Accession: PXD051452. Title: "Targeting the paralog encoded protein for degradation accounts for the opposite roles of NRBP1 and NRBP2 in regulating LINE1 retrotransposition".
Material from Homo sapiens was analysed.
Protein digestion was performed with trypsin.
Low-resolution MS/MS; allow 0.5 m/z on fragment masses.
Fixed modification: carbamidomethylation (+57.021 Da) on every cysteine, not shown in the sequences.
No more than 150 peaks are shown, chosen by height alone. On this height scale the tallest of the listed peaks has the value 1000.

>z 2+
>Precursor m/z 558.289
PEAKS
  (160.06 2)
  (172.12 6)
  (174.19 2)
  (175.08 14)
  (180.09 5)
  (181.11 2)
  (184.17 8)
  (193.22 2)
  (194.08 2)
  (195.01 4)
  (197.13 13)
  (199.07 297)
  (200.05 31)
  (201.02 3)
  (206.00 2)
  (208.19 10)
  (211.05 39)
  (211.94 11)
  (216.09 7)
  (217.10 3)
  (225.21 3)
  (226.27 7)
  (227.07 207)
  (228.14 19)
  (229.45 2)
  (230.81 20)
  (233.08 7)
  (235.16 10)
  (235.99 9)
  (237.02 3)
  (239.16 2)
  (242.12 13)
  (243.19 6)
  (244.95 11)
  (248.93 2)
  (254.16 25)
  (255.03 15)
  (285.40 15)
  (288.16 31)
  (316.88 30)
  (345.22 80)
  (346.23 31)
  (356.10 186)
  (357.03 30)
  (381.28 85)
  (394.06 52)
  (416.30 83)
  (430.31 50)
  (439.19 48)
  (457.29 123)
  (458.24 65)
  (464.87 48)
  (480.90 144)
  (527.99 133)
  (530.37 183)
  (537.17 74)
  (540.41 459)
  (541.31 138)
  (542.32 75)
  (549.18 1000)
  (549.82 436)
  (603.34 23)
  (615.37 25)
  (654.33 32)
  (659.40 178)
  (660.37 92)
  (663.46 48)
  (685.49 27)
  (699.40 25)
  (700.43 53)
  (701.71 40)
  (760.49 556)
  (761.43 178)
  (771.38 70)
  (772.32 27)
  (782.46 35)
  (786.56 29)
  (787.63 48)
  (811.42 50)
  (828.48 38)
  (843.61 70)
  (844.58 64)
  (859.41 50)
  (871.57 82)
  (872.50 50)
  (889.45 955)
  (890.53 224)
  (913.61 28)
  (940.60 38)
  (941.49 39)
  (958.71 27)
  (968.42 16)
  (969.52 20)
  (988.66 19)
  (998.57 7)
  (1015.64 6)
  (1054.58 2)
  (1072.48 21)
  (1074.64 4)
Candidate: [Delta:H(2)C(2)]-SLETENAGLR
ID confidence: medium
Also possible: none close
Identified fragments: 199.07 = a2 | 227.07 = b2 | 288.16 = y2 | 345.22 = y3 | 356.10 = b3 | 357.03 = b3 iso1 | 416.30 = y4 | 439.19 = b4-H2O | 457.29 = b4 | 530.37 = y5 | 549.18 = p-H2O++ | 659.40 = y6 | 660.37 = y6 iso1 | 700.43 = b6 | 760.49 = y7 | 761.43 = y7 iso1 | 771.38 = b7 | 772.32 = b7 iso1 | 811.42 = b8-NH3 | 828.48 = b8 | 889.45 = y8 | 890.53 = y8 iso1 | 941.49 = b9